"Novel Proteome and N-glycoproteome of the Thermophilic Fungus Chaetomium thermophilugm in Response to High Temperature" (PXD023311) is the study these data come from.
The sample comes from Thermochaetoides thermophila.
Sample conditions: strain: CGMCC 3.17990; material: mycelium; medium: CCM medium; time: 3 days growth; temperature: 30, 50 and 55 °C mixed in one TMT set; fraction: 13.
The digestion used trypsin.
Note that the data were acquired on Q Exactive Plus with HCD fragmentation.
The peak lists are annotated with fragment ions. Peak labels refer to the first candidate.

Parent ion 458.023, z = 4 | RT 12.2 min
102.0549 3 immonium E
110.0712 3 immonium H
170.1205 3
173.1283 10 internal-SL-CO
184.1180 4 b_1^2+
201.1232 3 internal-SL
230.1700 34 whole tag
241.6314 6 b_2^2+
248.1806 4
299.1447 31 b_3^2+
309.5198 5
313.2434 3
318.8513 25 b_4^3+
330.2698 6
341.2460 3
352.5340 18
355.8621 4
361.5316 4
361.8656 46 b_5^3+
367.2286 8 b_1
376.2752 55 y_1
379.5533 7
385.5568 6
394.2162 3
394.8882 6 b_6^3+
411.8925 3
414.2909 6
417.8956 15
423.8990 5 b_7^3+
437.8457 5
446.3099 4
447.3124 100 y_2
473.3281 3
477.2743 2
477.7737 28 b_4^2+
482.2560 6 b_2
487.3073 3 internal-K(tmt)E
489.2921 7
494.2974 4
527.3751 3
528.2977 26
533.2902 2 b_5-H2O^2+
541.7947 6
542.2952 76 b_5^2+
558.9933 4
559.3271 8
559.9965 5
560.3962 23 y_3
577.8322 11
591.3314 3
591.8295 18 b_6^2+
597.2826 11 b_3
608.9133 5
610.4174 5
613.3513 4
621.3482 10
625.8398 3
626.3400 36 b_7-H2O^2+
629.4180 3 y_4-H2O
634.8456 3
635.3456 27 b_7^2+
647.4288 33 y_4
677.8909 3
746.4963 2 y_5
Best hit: (tmt)-HDDK(tmt)EVSLAK(tmt) (99%)
Chemical formula: C72[13C]12H140N17[15N]3O24
Calculated monoisotopic mass: 1828.0663 Da
Backbone bonds with an ion: 9 of 9
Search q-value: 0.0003
Protein's organism: Chaetomium thermophilum
Residues whose order the peaks leave open: none